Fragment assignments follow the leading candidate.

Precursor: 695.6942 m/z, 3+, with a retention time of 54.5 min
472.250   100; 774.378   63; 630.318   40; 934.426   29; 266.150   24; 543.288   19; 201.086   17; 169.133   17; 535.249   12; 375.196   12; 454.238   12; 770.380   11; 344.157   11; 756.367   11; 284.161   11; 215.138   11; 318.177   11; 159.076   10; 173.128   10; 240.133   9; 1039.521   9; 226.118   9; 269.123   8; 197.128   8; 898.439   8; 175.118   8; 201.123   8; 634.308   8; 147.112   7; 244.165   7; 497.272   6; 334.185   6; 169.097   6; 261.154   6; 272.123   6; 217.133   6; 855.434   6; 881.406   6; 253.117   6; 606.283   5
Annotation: 147.112 = y1; 261.154 = y3; 318.177 = y4; 375.196 = y5; 472.250 = y6; 543.288 = y7; 630.318 = y8; 535.249 = b5; 774.378 = b8; 770.380 = y9-NH3; 898.439 = y10-NH3; 756.367 = b8-H2O; 1039.521 = b11-H2O; 159.076 = SA internal; 169.097 = PA internal; 169.133 = PV-CO internal; 173.128 = SI-CO internal; 197.128 = PV internal; 201.123 = SI internal; 226.118 = APG internal; 240.133 = PAA internal; 266.150 = PVS-H2O internal; 269.123 = PGGG internal; 284.161 = PVS internal
Likeliest peptide: GGYKEPAAPVSIQR[+0.9840]SAPGGGGK
Match probability: 0.85
Calculated monoisotopic mass: 2084.0651 Da
Precursor mass error: -2.1 ppm
Bonds covered: 9 of 21
Species: Homo sapiens
Order not shown by the fragments: G1-E5, P6-A8, P9-R14

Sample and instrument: Species: Homo sapiens. Sample conditions: material: colon mucosa biopsy (sigmoid); clinical group: healthy control; method: nanoLC C18, Q Exactive Plus, positive DDA, label-free. The spectra were recorded with HCD fragmentation.